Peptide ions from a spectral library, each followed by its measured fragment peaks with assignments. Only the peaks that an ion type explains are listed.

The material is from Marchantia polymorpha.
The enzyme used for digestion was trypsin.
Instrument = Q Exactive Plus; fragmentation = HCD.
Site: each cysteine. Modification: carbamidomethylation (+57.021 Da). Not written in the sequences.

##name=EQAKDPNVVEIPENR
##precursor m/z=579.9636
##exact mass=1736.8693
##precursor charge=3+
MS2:
101.071 (31) imm(Q),
102.055 (84) a1,
175.119 (118) y1,
200.138 (57) internal AK,
201.123 (54) internal VE-CO,
212.103 (93) internal PN,
215.139 (69) internal EI-CO,
229.117 (116) internal VE,
240.097 (168) b2-H2O,
243.134 (37) internal EI,
258.107 (43) b2,
258.131 (251) y4^2,
289.161 (223) y2,
311.133 (78) b3-H2O,
311.170 (51) internal PNV,
314.673 (35) y5^2,
327.128 (45) internal DPN,
383.177 (36) b7-H2O^2,
392.185 (36) b7^2,
418.202 (36) y3,
426.198 (53) internal DPNV,
432.713 (93) b8-H2O^2,
439.230 (38) b4-H2O,
441.718 (85) b8^2,
455.221 (60) internal KDPN,
498.227 (115) y4-NH3,
515.255 (999) y4,
572.266 (78) b5,
628.339 (305) y5,
652.326 (32) b12-NH3^2,
739.372 (76) y6-H2O,
740.358 (31) y6-NH3,
757.381 (828) y6,
765.349 (301) b7-H2O,
783.359 (214) b7,
856.449 (346) y7,
864.416 (223) b8-H2O,
882.429 (154) b8,
1092.525 (32) b10-H2O
Probability correct: 0.99

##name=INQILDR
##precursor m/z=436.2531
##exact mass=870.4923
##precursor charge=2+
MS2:
101.071 (271) imm(Q),
112.087 (93) imm(R-NH3),
158.092 (97) y1-NH3,
175.119 (999) y1,
200.139 (137) a2,
211.108 (178) b2-NH3,
228.134 (324) b2,
290.145 (240) y2,
313.684 (221) y5-H2O^2,
339.165 (122) b3-NH3,
356.193 (216) b3,
403.229 (901) y3,
516.313 (698) y4,
626.358 (125) y5-H2O,
627.348 (242) y5-NH3,
644.372 (742) y5,
741.388 (249) y6-NH3,
758.416 (913) y6
Probability correct: 0.99

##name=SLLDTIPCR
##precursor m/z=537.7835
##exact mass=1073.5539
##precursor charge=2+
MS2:
173.128 (999) a2,
175.119 (103) y1,
183.111 (57) b2-H2O,
201.123 (623) b2,
215.138 (55) internal TI,
217.082 (38) internal DT,
229.118 (83) internal LD,
312.153 (78) internal LDT-H2O,
314.206 (74) b3,
330.165 (90) internal LDT,
415.175 (128) y3-NH3,
432.202 (548) y3,
512.271 (52) b5-H2O,
545.282 (146) y4,
646.333 (421) y5,
743.348 (67) y6-H2O,
761.359 (657) y6,
856.427 (41) y7-H2O,
874.443 (506) y7
Probability correct: 0.99

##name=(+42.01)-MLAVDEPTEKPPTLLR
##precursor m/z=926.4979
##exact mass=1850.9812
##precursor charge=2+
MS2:
143.117 (35) internal AV-CO,
171.113 (37) internal AV,
175.118 (206) y1,
185.128 (46) internal LA,
240.133 (48) internal EK-H2O,
245.077 (42) internal DE,
258.144 (35) internal EK,
286.139 (46) internal AVD,
287.141 (643) b2,
310.139 (38) internal EPT-H2O,
328.151 (38) internal EPT,
344.143 (47) internal VDE,
358.178 (999) b3,
399.224 (93) internal LAVD,
456.245 (151) internal PTEK,
457.246 (358) b4,
572.278 (51) b5,
576.341 (285) y10^2,
599.387 (63) y5,
631.857 (156) y11-H2O^2,
640.863 (142) y11^2,
679.413 (35) y6-NH3,
696.437 (760) y6,
698.370 (119) y12^2,
701.318 (39) b6,
747.911 (92) y13^2,
783.427 (150) y14^2,
824.532 (160) y7,
839.971 (109) y15^2,
917.485 (58) p-H2O^2,
953.575 (44) y8,
1054.623 (40) y9,
1151.672 (675) y10,
1280.716 (141) y11,
1395.746 (327) y12,
1494.804 (134) y13,
1565.846 (71) y14
Probability correct: 0.99

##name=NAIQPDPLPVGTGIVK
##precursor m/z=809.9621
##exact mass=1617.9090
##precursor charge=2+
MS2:
101.071 (47) imm(Q),
129.102 (30) y1-H2O,
147.112 (47) y1,
158.092 (183) a2,
185.128 (32) internal AI,
186.087 (527) b2,
211.143 (21) internal PL,
213.086 (57) internal PD,
242.149 (206) internal IQ,
246.181 (31) y2,
254.149 (40) internal PVG,
271.176 (132) a3,
281.160 (52) b3-H2O,
282.143 (67) b3-NH3,
299.171 (772) b3,
416.286 (26) y4,
423.222 (37) internal PDPL,
427.230 (99) b4,
490.809 (41) y10^2,
525.304 (33) internal PVGTGI,
574.355 (96) y6,
596.848 (73) y12^2,
651.873 (185) y13-H2O^2,
660.879 (23) y13^2,
770.475 (396) y8,
980.612 (504) y10,
1095.645 (50) y11,
1174.674 (44) y12-H2O,
1192.691 (999) y12,
1302.736 (37) y13-H2O,
1303.725 (175) y13-NH3,
1320.746 (45) y13
Probability correct: 0.99